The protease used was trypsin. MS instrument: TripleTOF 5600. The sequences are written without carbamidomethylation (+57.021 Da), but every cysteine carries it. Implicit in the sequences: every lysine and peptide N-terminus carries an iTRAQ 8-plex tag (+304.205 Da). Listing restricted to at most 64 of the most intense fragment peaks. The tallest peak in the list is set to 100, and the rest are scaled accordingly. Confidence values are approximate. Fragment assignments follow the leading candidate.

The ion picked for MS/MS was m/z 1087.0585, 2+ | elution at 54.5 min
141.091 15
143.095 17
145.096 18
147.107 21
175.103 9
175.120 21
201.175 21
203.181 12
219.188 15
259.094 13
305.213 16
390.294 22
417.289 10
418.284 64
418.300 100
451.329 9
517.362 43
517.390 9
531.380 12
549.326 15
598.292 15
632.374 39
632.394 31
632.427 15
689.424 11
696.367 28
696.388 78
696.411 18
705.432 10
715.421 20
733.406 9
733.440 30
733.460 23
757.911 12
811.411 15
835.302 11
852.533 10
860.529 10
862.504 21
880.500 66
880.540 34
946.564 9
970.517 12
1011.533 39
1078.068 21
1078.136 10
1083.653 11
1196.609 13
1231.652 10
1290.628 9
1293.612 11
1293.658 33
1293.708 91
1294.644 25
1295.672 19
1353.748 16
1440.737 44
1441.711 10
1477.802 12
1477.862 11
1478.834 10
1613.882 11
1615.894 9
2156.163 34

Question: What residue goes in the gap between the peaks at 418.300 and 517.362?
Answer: It works out to 99.062, which fits valine (V) (residue mass 99.068).

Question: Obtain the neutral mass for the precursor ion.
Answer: The expression (m/z − 1.00728) × 2 evaluates to 2172.102 Da.

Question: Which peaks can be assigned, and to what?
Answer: {"y1": 175.120, "cleaved tag": 305.213, "b1": 418.300, "b2": 517.362, "b3": 632.394, "y6": 696.388, "b4-H2O": 715.421, "b4": 733.440, "y7": 811.411, "b5-H2O": 862.504, "b5": 880.500, "y9": 1011.533, "prec-H2O++": 1078.068, "y11": 1196.609, "b9-H2O": 1231.652, "y12": 1293.658, "y13": 1440.737, "b11": 1477.802}

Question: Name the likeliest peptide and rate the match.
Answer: LVDTFPGQSIDFFGAVR
P(correct): 99%

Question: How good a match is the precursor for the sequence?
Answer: The m/z calculates to 1087.0834, so the error is -22.9 ppm.

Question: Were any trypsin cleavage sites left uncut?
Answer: Zero.

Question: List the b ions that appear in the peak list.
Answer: b1, b2, b3, b4, b5 and b11.

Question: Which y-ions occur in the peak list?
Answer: y1, y6, y7, y9, y11, y12 and y13.